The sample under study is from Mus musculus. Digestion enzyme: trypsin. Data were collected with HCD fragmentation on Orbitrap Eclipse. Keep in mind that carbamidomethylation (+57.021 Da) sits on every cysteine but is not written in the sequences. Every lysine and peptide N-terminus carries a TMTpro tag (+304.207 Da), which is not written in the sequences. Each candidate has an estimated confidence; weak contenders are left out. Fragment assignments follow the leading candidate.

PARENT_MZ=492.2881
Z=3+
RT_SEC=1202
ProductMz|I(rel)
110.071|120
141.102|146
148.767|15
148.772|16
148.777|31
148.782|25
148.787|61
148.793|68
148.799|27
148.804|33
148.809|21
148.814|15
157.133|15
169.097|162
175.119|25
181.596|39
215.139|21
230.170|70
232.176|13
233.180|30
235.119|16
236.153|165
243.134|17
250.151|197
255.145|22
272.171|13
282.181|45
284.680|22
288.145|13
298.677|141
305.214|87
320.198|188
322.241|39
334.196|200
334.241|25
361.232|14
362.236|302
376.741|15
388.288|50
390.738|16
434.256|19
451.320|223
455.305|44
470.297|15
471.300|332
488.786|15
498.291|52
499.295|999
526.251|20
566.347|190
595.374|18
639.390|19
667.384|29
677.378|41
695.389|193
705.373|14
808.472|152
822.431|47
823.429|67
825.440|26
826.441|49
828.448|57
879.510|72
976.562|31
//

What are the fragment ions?
499.295 (b2) | 471.300 (a2) | 362.236 (b1) | 451.320 (y1) | 334.196 (b4++) | 250.151 (b2++) | 695.389 (y3) | 566.347 (y2) | 169.097 (int PA) | 808.472 (y4) | 141.102 (int PA-CO) | 298.677 (b3++) | 110.071 (H immonium) | 305.214 (whole tag) | 879.510 (y5) | 282.181 (int PAL) | 677.378 (y3-H2O) | 976.562 (y6) | 667.384 (b4) | 334.241 (a1) | 215.139 (int LE-CO) | 526.251 (int PALED) | 639.390 (a4) | 243.134 (int LE) | 235.119 (int HP) | 390.738 (b5++) | 488.786 (y6++)

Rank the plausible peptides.
* GHPALEDK 99%

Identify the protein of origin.
Choline dehydrogenase, mitochondrial (Chdh, Q8BJ64), residues 575 to 582.

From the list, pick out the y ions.
y1, y2, y3, y4, y5 and y6.

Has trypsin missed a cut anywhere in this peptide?
None present.

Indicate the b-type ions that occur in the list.
b1, b2, b3, b4 and b5.